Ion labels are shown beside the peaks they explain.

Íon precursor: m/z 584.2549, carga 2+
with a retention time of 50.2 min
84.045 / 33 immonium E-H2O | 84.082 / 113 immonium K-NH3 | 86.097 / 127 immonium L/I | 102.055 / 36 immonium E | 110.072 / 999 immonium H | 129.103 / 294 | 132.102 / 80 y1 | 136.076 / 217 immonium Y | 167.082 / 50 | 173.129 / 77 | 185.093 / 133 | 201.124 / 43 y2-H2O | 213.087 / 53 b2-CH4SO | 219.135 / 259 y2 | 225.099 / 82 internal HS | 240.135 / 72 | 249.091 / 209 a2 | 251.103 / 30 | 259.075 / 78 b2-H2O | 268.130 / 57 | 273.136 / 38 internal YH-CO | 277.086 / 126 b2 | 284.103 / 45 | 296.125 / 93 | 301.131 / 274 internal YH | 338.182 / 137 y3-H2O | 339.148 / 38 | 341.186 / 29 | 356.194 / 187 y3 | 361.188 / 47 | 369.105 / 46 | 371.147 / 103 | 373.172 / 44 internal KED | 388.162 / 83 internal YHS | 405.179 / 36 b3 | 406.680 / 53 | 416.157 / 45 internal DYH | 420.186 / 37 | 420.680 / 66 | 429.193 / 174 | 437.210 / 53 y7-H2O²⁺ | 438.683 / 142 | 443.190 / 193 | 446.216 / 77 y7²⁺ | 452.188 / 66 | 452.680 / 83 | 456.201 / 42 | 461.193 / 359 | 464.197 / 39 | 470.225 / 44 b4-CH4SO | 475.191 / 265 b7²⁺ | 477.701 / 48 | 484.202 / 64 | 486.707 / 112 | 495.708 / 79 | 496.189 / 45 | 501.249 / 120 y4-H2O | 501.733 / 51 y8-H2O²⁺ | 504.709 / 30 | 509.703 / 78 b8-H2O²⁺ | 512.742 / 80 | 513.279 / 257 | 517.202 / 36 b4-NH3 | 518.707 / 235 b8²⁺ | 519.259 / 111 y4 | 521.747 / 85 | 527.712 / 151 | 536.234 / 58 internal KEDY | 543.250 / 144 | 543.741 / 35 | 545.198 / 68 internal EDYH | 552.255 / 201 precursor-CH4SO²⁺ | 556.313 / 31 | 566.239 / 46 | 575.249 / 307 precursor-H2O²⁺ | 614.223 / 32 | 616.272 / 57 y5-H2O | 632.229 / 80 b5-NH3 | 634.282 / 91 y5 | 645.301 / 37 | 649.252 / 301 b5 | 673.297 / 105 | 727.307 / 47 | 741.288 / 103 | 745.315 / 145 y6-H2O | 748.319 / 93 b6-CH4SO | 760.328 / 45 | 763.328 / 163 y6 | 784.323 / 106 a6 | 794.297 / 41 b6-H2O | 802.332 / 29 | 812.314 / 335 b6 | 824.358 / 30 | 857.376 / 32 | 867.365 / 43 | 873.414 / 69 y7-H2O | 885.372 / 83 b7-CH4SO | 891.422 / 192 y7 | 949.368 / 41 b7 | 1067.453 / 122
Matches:
1. M[+15.9949]EKEDYHSL (99%)
Mods: oxidation on M1
Chemical formula: C49H74N12O19S
Calculated monoisotopic mass: 1166.4914 Da
Cleavages seen: 7 of 8
Source protein: Tyrosinase (TYR, P14679)
Position in protein: 516-524
Measured neutral mass: 1166.495 Da

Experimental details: The sample was prepared from Homo sapiens. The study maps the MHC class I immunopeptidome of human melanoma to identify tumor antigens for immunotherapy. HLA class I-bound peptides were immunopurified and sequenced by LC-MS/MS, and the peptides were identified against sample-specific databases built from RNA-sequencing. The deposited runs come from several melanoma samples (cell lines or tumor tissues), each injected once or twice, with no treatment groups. Experimental condition: extract: MHC class I immunoprecipitated peptides. Was there a digestion step? No, the peptides were measured without protease treatment. Spectra were acquired on orbitrap.